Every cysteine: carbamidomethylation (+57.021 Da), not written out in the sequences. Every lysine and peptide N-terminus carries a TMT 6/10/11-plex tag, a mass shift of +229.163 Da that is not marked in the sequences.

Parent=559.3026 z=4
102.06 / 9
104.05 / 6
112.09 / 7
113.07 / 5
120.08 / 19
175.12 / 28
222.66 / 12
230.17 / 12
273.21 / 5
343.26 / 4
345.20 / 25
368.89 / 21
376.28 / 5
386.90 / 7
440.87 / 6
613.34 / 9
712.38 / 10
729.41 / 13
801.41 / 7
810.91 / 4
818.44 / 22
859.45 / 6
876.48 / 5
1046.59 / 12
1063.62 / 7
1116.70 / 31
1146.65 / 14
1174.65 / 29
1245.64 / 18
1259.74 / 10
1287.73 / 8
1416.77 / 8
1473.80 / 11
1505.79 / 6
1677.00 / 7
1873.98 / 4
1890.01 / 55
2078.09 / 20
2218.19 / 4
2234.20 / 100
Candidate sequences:
1. DLRDFIGQLEGMGELRR (prob. 0.99)
Mods: only the fixed ones | Chemical formula: C93[13C]4H161N28[15N]O29S | Calculated mass: 2233.1840 Da | Precursor error: -1.2 ppm | Share of listed intensity explained: 79% | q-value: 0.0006 | Protein: 3-octaprenyl-4-hydroxybenzoate carboxy-lyase (ubiD, Q0K7T5) | Protein positions: 5-21
Fragment ions: immonium E (102.06), immonium M (104.05), immonium R-NH3 (112.09), immonium F (120.08), y1 (175.12), y3^2 (222.66), tag ion (230.17), b1 (345.20), y5-NH3 (613.34), b4-NH3 (712.38), b4 (729.41), y7-NH3 (801.41), y14^2 (810.91), y7 (818.44), b5-NH3 (859.45), b5 (876.48), b7 (1046.59), a8 (1146.65), b8 (1174.65), y11 (1245.64), a9 (1259.74), b9 (1287.73), b10 (1416.77), b11 (1473.80), y13 (1505.79), y16 (1890.01), parent (2234.20)

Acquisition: Material from Cupriavidus necator H16 was analysed. Experimental condition: strain: H16; material: cells. The proteins underwent trypsin digestion. Spectrometer: Q Exactive. Peaks come from MaxQuant's processed lists, in which most multiply charged fragments are given as 1+.